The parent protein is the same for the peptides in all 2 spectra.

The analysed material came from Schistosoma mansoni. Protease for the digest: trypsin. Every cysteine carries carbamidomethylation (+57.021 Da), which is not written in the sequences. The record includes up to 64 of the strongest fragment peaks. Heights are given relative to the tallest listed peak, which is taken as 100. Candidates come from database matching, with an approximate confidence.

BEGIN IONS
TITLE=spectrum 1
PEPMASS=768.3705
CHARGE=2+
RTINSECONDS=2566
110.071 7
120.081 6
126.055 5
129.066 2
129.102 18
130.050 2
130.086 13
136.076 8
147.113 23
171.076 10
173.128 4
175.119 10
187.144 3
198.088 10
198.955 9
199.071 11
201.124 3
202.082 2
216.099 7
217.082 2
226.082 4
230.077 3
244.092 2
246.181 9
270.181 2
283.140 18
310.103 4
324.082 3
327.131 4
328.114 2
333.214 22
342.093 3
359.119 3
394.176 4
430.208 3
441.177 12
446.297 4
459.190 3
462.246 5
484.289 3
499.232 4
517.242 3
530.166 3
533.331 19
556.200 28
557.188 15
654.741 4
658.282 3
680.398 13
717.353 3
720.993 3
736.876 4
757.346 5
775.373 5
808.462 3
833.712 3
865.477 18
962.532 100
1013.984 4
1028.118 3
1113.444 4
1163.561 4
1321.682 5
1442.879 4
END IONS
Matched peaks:
ion	m/z
y1 +K	147.113
y2 +V	246.181
y3 +S	333.214
y4 +I	446.297
y5 +S	533.331
y6 +F	680.398
y7 +Q	808.462
y8 +G	865.477
y9 +P	962.532
b2 +QS	216.099
b4 +EN	459.190
y1-H2O	129.102
y1-NH3	130.086
b2-H2O	198.088
b2-NH3	199.071
b3-H2O	327.131
b3-NH3	328.114
b4-H2O	441.177
b5-H2O	556.200
b5-NH3	557.188
int SI-CO	173.128
int SI	201.124
int ND-CO	202.082
int SE	217.082
int EN-H2O	226.082
int ND	230.077
int EN	244.092
int PGQ	283.140
int END	359.119
int PGQF	430.208
int PGQFS	517.242
imm F	120.081
Putative IDs:
1. QSENDPGQFSISVK, probability 0.99

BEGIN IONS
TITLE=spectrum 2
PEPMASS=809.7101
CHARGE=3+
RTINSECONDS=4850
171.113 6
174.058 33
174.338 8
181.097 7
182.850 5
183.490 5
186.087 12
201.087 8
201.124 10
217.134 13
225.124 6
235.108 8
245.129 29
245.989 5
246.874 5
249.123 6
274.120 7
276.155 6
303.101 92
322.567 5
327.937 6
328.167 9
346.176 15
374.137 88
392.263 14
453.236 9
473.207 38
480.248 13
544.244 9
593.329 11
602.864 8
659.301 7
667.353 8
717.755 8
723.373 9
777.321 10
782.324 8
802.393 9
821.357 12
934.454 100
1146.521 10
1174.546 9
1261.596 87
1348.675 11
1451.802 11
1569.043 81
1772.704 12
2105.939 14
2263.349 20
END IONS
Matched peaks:
ion	m/z
y2 +EK	276.155
y4 +GF	480.248
y5 +L	593.329
y8 +PDE	934.454
y11 +PTE	1261.596
b1 +(ac)-M	174.058
b2 +E	303.101
b3 +A	374.137
b4 +V	473.207
b5 +A	544.244
b7 +NY	821.357
y10-H2O	1146.521
int AV	171.113
int AN	186.087
int EA	201.087
int PF-CO	217.134
int PF	245.129
int FT	249.123
int PFT-H2O	328.167
int PFT	346.176
int PDELGF	659.301
Putative IDs:
1. (ac)-MEAVANYPFTPTEPDELGFEK, probability 0.99

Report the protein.
Putative growth factor receptor-bound protein (G4VQT2).

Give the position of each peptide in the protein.
MEAVANYPFTPTEPDELGFEK (1-21), QSENDPGQFSISVK (95-108).

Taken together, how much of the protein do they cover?
Sequence coverage: 35/317 residues, 11%.